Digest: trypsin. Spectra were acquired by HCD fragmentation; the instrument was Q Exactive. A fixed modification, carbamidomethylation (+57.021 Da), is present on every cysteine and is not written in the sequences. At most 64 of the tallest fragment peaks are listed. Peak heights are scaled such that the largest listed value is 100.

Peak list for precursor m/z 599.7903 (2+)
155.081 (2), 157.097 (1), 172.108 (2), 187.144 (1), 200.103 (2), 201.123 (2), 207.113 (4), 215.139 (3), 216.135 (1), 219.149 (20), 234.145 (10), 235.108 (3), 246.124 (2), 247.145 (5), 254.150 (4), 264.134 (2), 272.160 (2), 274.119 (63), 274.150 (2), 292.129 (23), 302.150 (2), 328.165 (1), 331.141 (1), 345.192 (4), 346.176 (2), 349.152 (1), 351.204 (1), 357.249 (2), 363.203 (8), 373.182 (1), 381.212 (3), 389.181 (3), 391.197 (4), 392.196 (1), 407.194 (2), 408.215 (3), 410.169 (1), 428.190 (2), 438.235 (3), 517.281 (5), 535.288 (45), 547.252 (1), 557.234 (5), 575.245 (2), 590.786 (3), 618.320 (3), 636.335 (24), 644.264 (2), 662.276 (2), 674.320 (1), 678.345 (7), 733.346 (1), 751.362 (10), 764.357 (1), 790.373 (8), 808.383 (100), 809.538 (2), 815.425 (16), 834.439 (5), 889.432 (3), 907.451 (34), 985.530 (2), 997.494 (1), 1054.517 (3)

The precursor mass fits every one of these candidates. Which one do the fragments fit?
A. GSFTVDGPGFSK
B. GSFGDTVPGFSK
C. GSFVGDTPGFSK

Which one? C, GSFVGDTPGFSK.

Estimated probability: 0.99
Explained peaks: 808.383 y8, 274.119 b3-H2O, 535.288 y5, 907.451 y9, 636.335 y6, 292.129 b3, 219.149 int FV-CO, 751.362 y7, 234.145 y2, 363.203 y3-H2O, 790.373 y8-H2O, 247.145 int FV, 517.281 y5-H2O, 391.197 b4, 207.113 int SF-CO, 381.212 y3, 590.786 prec-H2O²⁺, 235.108 int SF, 389.181 int PGFS, 618.320 y6-H2O, 438.235 y4, 1054.517 y10, 264.134 a3, 155.081 int PG, 302.150 int PGF, 733.346 y7-H2O, 216.135 y2-H2O, 157.097 int VG